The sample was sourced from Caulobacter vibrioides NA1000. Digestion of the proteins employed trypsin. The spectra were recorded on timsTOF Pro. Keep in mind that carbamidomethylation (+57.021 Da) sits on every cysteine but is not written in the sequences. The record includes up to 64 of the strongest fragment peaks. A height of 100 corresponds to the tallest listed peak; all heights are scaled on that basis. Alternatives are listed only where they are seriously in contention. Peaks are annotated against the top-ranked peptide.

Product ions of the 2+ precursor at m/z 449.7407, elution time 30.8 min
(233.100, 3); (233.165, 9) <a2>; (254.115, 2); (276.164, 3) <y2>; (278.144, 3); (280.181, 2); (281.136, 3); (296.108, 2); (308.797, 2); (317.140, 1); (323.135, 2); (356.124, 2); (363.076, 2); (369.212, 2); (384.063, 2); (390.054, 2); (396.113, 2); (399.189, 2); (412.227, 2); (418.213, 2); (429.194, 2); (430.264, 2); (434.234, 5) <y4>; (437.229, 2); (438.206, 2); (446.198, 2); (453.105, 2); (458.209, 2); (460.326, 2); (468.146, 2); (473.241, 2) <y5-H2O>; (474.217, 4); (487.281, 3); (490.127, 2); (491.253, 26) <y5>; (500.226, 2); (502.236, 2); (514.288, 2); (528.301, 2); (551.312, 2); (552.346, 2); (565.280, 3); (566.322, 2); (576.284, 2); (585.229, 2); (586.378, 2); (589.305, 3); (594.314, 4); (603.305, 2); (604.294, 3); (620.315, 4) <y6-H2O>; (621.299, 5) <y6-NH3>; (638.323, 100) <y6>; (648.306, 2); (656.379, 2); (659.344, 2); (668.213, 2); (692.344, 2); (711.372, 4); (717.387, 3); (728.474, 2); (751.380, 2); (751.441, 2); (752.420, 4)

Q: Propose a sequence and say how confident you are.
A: FIFGGTTR
Conf.: firm